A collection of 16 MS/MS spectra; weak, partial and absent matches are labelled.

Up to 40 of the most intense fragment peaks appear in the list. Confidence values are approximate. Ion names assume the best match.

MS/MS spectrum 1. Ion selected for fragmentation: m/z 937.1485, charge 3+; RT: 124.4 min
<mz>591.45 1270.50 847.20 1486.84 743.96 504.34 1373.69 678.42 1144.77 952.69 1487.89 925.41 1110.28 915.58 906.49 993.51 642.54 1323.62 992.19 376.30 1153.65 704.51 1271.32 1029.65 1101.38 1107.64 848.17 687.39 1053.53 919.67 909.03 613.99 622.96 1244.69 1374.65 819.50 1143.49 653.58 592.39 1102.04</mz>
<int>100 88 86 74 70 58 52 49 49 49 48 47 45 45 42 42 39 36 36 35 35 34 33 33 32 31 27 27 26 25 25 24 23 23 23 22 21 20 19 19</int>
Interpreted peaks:
376.30  y1
504.34  y2
591.45  y3
704.51  y4
819.50  y5
906.49  y6
993.51  y7
1107.64  y8
1323.62  y10
642.54  b4
915.58  b6
1029.65  b7
1143.49  b8
1244.69  b9
622.96  b9 2+
1373.69  b10
687.39  b10 2+
1486.84  b11
743.96  b11 2+
909.03  b14 2+
952.69  b15 2+
1053.53  b17 2+
1110.28  b18 2+
1153.65  b19 2+
653.58  y10-H2O 2+
678.42  b10-H2O 2+
1144.77  b19-H2O 2+
592.39  y3 iso1
1374.65  b10 iso1
1487.89  b11 iso1
Possible sequences:
- (tmt)-AELVC(cam)LNNTEISENSSDLSQK(tmt) 0.99
Mass error: +0.7 ppm | Bond coverage: 15 of 20 | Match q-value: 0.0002 | Organism: Homo sapiens | Order not shown by the fragments: A1-V4, C5-L6, S12-E13

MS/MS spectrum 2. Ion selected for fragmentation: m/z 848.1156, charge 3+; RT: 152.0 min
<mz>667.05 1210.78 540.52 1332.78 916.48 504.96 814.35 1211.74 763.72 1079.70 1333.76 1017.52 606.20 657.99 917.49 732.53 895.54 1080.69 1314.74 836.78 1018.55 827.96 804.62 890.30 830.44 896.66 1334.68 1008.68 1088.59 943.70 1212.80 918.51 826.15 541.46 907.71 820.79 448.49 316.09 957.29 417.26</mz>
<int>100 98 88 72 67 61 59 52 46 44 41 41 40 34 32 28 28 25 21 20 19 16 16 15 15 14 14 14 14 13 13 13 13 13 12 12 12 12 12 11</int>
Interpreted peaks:
916.48  y8
1017.52  y9
1088.59  y10
1332.78  y12
667.05  y12 2+
895.54  b5
448.49  b5 2+
1008.68  b6
504.96  b6 2+
1079.70  b7
540.52  b7 2+
1210.78  b8
763.72  b11 2+
814.35  b12 2+
1314.74  y12-H2O
657.99  y12-H2O 2+
732.53  b4 or y13 2+
896.66  b5 iso1
917.49  y8 iso1
1018.55  y9 iso1
1080.69  b7 iso1
1211.74  b8 iso1
1333.76  y12 iso1
Possible sequences:
- (tmt)-LLEFYLAMPFATPMEAELAR 0.90
Mass error: +1.4 ppm | Bond coverage: 7 of 19 | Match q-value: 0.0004 | Organism: Homo sapiens | Order not shown by the fragments: L1-Y5, P9-F10, P13-R20

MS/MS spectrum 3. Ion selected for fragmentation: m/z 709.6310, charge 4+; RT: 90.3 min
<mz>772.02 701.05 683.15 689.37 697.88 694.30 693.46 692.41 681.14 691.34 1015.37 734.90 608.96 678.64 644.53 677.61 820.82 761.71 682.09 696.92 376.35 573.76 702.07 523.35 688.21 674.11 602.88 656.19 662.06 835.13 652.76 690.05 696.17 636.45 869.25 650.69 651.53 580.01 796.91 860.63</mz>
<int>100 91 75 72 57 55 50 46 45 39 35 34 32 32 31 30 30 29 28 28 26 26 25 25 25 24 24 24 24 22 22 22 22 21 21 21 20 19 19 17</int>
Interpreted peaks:
376.35  y1
523.35  y2
636.45  b7 2+
761.71  b9 2+
869.25  b11 2+
580.01  b11 3+
608.96  b12 3+
681.14  b14 3+
772.02  b17 3+
Possible sequences:
- (tmt)-LK(tmt)QQISDHISQSC(cam)GSGQM(ox)K(tmt) 0.98
Mass error: -1.4 ppm | Bond coverage: 7 of 18 | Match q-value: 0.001 | Organism: Homo sapiens | Order not shown by the fragments: L1-D7, H8-I9, S10-Q11, C13-G14, S15-Q17

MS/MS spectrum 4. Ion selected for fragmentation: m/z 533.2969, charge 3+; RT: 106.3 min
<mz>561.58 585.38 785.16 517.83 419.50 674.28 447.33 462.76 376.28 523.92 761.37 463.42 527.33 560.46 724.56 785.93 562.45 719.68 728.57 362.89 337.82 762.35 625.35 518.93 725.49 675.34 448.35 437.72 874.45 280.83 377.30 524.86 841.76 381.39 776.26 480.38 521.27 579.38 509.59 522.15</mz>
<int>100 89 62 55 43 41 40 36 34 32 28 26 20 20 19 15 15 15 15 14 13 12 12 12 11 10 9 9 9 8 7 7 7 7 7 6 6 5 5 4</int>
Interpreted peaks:
674.28  y6
337.82  y6 2+
761.37  y7
381.39  y7 2+
874.45  y8
437.72  y8 2+
625.35  b5
724.56  b6
362.89  b6 2+
419.50  b7 2+
462.76  b8 2+
527.33  parent-H2O 3+
675.34  y6 iso1
725.49  b6 iso1
762.35  y7 iso1
Possible sequences:
- (tmt)-APGLGVLSPSGEER 0.90
Mass error: +0.9 ppm | Bond coverage: 4 of 13 | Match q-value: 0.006 | Organism: Homo sapiens | Order not shown by the fragments: A1-G5, P9-R14

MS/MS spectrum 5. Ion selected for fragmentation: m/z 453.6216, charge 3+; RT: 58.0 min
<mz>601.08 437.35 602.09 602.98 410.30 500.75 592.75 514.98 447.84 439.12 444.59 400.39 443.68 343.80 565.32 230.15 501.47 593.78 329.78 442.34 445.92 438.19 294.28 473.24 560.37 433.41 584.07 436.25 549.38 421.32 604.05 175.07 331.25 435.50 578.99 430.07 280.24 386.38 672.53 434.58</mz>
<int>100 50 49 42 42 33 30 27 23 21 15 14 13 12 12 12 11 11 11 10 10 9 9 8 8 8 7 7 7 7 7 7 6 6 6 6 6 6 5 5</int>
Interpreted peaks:
175.07  y1
473.24  y4
560.37  y5
294.28  b1 2+
343.80  b2 2+
400.39  b3 2+
443.68  b4 2+
500.75  b5 2+
549.38  b6 2+
592.75  b7 2+
447.84  parent-H2O 3+
Possible sequences:
- (tmt)-K(tmt)VLSNPSR 0.99
Mass error: -1.3 ppm | Bond coverage: 7 of 7 | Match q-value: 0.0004 | Organism: Homo sapiens | Order not shown by the fragments: none

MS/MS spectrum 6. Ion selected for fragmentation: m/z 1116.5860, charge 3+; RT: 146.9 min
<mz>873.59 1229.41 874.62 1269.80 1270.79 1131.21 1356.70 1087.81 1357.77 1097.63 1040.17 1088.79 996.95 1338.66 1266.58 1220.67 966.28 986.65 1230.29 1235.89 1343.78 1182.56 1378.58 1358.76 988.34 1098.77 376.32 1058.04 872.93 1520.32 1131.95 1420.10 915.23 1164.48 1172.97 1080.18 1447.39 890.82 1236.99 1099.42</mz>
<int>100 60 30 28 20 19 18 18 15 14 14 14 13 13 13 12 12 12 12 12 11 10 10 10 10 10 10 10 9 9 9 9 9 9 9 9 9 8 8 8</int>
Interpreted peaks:
376.32  y1
873.59  y6
986.65  y7
1087.81  y8
996.95  y16 2+
1040.17  y17 2+
1097.63  b7
1269.80  b9
1356.70  b10
1131.21  b18 2+
1338.66  b10-H2O
1229.41  b20-H2O 2+
874.62  y6 iso1
1088.79  y8 iso1
1098.77  b7 iso1
1270.79  b9 iso1
1357.77  b10 iso1
Possible sequences:
- (tmt)-FVVEDYDATSPNDFVGQFTLPLSSLK(tmt) 0.90
Mass error: -0.5 ppm | Bond coverage: 7 of 25 | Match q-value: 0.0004 | Organism: Homo sapiens | Order not shown by the fragments: F1-D7, A8-T9, P11-F18, P21-L25

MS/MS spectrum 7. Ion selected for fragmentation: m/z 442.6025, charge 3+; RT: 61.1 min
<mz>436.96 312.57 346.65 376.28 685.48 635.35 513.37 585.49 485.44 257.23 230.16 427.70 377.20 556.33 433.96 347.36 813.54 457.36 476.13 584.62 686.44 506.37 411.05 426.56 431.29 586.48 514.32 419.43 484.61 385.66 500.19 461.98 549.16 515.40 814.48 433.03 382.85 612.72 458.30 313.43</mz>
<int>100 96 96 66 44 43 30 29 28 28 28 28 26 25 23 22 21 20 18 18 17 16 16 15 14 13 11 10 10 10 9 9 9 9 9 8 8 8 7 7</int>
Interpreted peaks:
376.28  y1
513.37  y2
257.23  y2 2+
385.66  y4 2+
457.36  b2
556.33  b3
685.48  b4
813.54  b5
476.13  b6 2+
436.96  parent-H2O 3+
458.30  b2 iso1
514.32  y2 iso1
686.44  b4 iso1
814.48  b5 iso1
Possible sequences:
- (tmt)-NLVEQHK(tmt) 0.95
Mass error: -0.9 ppm | Bond coverage: 5 of 6 | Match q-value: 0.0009 | Organism: Homo sapiens | Order not shown by the fragments: N1-L2

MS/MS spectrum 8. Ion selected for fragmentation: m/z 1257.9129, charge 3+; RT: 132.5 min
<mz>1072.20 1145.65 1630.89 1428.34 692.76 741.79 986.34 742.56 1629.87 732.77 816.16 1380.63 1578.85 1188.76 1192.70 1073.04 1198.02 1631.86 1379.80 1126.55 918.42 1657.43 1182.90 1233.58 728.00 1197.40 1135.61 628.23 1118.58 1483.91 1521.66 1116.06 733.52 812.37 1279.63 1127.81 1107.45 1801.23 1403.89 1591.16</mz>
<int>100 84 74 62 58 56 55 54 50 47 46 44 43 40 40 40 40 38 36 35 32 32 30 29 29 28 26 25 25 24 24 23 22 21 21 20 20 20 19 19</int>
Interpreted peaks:
918.42  y8
1118.58  y10
1379.80  y12
1072.20  y19 2+
1145.65  y20 2+
1126.55  b8
628.23  b9 2+
692.76  b10 2+
741.79  b11 2+
1629.87  b12
986.34  b15 2+
1197.40  b19 2+
Possible sequences:
- (tmt)-GTQHSLC(cam)IQEVFPEDTGTYTC(cam)EAWNSAGEVR 0.90
Mass error: +0.7 ppm | Bond coverage: 9 of 30 | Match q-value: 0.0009 | Organism: Homo sapiens | Order not shown by the fragments: G1-I8, P13-D15, T16-Y19, T20-C21, E22-A23, W24-R31

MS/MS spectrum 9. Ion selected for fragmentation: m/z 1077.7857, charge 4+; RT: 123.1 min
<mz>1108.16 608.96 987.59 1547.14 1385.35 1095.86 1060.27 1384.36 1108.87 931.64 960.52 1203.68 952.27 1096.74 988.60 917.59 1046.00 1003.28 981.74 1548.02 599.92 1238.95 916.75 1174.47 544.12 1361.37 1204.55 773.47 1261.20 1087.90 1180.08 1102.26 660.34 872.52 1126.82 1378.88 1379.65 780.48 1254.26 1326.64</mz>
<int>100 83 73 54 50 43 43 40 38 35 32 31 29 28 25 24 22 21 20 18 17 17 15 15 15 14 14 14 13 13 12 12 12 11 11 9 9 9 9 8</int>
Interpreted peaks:
931.64  y6
608.96  y8 2+
780.48  y11 2+
981.74  y15 2+
1046.00  y16 2+
1095.86  y17 2+
1203.68  y19 2+
1261.20  y20 2+
960.52  y21 3+
1108.16  y25 3+
660.34  b4
773.47  b5
872.52  b6
987.59  b7
952.27  b13 2+
1060.27  b15 2+
1174.47  b17 2+
1547.14  b24 2+
1126.82  b26 3+
988.60  b7 iso1
Possible sequences:
- (tmt)-TSELIVDGQEEK(tmt)DTDVEEGSEVEDERPAWNSK(tmt) 0.99
Mass error: -0.8 ppm | Bond coverage: 13 of 31 | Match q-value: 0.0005 | Organism: Homo sapiens | Order not shown by the fragments: T1-L4, G8-E11, T14-D15, E18-E21, V22-D24, E25-R26, P27-K32

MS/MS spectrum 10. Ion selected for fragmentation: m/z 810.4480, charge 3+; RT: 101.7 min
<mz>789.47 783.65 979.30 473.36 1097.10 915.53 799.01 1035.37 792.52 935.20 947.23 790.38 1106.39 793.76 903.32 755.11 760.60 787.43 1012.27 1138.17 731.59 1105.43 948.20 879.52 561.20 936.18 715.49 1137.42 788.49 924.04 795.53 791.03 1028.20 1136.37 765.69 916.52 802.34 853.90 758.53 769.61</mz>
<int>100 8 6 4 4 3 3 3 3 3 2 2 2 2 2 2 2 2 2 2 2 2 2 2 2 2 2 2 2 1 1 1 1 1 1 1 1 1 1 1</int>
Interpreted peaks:
473.36  y2
915.53  y6
783.65  y12 2+
935.20  y14 2+
1035.37  y16 2+
979.30  b15 2+
792.52  b12-H2O 2+
916.52  y6 iso1
Possible sequences:
- (tmt)-MAEM(ox)RPPLIETSINQPK(tmt) 0.80
- (tmt)-M(ox)AEMRPPLIETSINQPK(tmt) 0.10
Organism: Homo sapiens

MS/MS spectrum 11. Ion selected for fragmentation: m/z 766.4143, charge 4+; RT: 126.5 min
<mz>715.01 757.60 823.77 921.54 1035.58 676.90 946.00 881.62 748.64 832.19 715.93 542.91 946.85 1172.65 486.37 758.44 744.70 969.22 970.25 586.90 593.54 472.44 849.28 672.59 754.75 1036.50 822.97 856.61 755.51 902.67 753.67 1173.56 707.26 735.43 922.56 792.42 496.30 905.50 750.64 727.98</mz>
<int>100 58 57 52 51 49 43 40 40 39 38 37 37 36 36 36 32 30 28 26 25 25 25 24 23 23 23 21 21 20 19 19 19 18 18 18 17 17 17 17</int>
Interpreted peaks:
496.30  y4
921.54  y7
1035.58  y8
1172.65  y9
586.90  y9 2+
486.37  b5 2+
542.91  b6 2+
593.54  b7 2+
832.19  b12 2+
881.62  b13 2+
946.00  b14 2+
676.90  b15 3+
715.01  b16 3+
856.61  b19 3+
672.59  a2 or b9 2+
922.56  y7 iso1
1036.50  y8 iso1
1173.56  y9 iso1
Possible sequences:
- (tmt)-K(tmt)ITGIITTGSTMVEHNYYVSAYR 0.99
Mass error: -1.0 ppm | Bond coverage: 9 of 22 | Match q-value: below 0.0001 | Organism: Homo sapiens | Order not shown by the fragments: K1-I5, T8-M12, Y17-V19, S20-R23

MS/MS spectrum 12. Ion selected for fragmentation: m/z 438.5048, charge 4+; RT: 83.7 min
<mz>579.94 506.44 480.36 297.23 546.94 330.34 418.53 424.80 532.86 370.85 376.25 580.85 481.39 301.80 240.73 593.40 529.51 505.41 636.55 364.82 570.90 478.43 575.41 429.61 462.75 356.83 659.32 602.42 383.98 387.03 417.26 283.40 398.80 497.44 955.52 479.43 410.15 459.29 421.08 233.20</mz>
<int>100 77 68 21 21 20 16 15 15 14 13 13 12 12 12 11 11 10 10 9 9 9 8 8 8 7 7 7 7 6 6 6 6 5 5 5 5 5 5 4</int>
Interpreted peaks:
376.25  y1
505.41  y2
602.42  y3
301.80  y3 2+
659.32  y4
330.34  y4 2+
398.80  y5 2+
462.75  y7 2+
506.44  y8 2+
579.94  y9 2+
387.03  y9 3+
636.55  y10 2+
424.80  y10 3+
480.36  b2
240.73  b2 2+
593.40  b3
297.23  b3 2+
370.85  b4 2+
955.52  b7
478.43  b7 2+
546.94  b8 2+
497.44  y8-H2O 2+
570.90  y9-H2O 2+
575.41  b9 2+ or b3-H2O
481.39  b2 iso1
Possible sequences:
- (tmt)-LHIFSGAHGPEK(tmt) 0.99
Mass error: -1.8 ppm | Bond coverage: 9 of 11 | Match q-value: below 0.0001 | Organism: Homo sapiens | Order not shown by the fragments: L1-H2, G6-A7

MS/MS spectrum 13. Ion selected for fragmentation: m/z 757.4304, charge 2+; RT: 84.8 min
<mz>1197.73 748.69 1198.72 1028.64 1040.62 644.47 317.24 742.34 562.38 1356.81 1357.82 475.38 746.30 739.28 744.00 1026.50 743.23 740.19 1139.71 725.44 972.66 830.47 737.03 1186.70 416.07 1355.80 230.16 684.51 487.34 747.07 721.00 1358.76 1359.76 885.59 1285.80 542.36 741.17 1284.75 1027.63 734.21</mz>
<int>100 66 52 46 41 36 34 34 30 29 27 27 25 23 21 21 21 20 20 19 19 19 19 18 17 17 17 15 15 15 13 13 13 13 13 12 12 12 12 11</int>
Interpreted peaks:
684.51  y6
885.59  y8
972.66  y9
1197.73  y11
317.24  b1
542.36  b3
830.47  b6
1026.50  b8
1139.71  b9
725.44  b5-H2O
748.69  parent-H2O 2+
1027.63  b8 iso1
1198.72  y11 iso1
Possible sequences:
- (tmt)-SPQSNSPVLLSR 0.99
Mass error: -0.0 ppm | Bond coverage: 6 of 11 | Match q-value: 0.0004 | Organism: Homo sapiens | Order not shown by the fragments: P2-Q3, N5-S6, P7-V8, L10-R12

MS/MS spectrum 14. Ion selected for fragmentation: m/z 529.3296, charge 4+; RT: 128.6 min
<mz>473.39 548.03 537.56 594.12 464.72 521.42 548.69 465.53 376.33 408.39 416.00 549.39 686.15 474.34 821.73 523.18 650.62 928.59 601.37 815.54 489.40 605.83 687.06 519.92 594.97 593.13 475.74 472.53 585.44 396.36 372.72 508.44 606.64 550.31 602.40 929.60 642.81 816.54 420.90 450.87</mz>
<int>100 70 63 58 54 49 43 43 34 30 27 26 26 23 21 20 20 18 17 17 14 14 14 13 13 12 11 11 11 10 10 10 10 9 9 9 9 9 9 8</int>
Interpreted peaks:
376.33  y1
473.39  y2
416.00  y3 2+
537.56  y5 2+
594.12  y6 2+
650.62  y7 2+
686.15  y8 2+
815.54  b5
928.59  b6
464.72  b6 2+
521.42  b7 2+
642.81  b9 2+
821.73  b10 2+
474.34  y2 iso1
816.54  b5 iso1
929.60  b6 iso1
Possible sequences:
- (tmt)-IC(cam)IQAILQDK(tmt)PK(tmt) 0.99
Mass error: -0.4 ppm | Bond coverage: 7 of 11 | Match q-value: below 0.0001 | Organism: Homo sapiens | Order not shown by the fragments: I1-Q4, Q8-D9

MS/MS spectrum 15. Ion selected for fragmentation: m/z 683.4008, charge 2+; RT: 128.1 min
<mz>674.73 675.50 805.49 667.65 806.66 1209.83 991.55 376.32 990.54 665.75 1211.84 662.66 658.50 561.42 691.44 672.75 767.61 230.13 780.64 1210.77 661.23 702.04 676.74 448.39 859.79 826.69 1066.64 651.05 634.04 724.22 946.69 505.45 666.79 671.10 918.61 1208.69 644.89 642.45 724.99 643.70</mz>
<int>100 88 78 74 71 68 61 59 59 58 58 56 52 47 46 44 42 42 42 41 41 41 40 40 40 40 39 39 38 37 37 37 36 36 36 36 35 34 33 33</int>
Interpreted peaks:
376.32  y1
505.45  y2
691.44  y3
805.49  y4
918.61  y5
448.39  b2
561.42  b3
990.54  b6
674.73  parent-H2O 2+
Possible sequences:
- (tmt)-AFLNWEK(tmt) 0.99
Mass error: +0.9 ppm | Bond coverage: 5 of 6 | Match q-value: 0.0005 | Organism: Homo sapiens | Order not shown by the fragments: A1-F2

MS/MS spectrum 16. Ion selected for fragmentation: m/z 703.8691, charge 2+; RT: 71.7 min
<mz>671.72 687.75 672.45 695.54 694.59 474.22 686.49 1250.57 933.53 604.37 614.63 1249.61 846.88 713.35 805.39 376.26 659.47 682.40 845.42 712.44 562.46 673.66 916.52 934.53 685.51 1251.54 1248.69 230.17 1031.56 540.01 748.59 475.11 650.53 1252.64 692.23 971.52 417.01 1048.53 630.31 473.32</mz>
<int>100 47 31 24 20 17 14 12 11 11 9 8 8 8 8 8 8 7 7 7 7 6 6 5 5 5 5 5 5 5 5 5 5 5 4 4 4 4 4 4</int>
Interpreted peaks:
376.26  y1
562.46  y2
748.59  y4
805.39  y5
933.53  y6
1048.53  y7
474.22  b2
659.47  b4
845.42  b6
916.52  y6-NH3
694.59  parent-H2O 2+
475.11  b2 iso1
934.53  y6 iso1
Possible sequences:
- (tmt)-EDQGGEWK(tmt) 0.99
Mass error: -0.5 ppm | Bond coverage: 6 of 7 | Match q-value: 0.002 | Organism: Homo sapiens | Order not shown by the fragments: G5-E6

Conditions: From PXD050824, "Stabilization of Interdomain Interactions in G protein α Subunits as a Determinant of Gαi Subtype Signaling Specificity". organism=Homo sapiens. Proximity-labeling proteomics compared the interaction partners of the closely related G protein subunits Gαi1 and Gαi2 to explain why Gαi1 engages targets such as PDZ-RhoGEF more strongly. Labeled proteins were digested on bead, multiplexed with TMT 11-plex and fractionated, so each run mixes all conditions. Protease: trypsin. For these measurements the instrument was Orbitrap Fusion and fragmentation was done by CID. Expect fragment mass errors of up to 0.5 m/z.